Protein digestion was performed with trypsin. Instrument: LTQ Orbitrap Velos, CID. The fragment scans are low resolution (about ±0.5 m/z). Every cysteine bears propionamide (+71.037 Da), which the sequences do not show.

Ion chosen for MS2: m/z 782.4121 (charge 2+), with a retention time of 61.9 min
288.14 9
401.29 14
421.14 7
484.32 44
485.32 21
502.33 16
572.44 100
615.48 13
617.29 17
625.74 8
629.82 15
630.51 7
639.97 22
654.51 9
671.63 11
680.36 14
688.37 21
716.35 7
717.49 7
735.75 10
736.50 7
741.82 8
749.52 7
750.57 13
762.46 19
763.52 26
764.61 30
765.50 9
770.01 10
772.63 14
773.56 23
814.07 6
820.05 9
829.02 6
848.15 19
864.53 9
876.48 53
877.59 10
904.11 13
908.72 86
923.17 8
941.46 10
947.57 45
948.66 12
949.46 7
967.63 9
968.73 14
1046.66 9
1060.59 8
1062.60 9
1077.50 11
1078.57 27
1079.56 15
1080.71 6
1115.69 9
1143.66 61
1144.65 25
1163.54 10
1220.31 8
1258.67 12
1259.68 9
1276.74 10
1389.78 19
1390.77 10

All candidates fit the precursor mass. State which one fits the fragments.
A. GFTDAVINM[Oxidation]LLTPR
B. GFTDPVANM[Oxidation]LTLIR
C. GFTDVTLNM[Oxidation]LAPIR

Answer B: GFTDPVANM[Oxidation]LTLIR.

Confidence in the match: 99%
Fragment ions:
b3-H2O or y2 288.14
y3 401.29
b4 421.14
y4-H2O 484.32
y4 502.33
y10(2+) 572.44
y5 615.48
b6 617.29
y11(2+) 629.82
y12(2+) 680.36
b7 688.37
y6 762.46
prec-H2O(2+) 773.56
y7 876.48
y7 13C 877.59
y8 947.57
y8 13C 948.66
b9 949.46
y9 1046.66
b10 1062.60
y10 1143.66
y10 13C 1144.65
b11 1163.54
y11 1258.67
y11 13C 1259.68
b12 1276.74
b13 1389.78
b13 13C 1390.77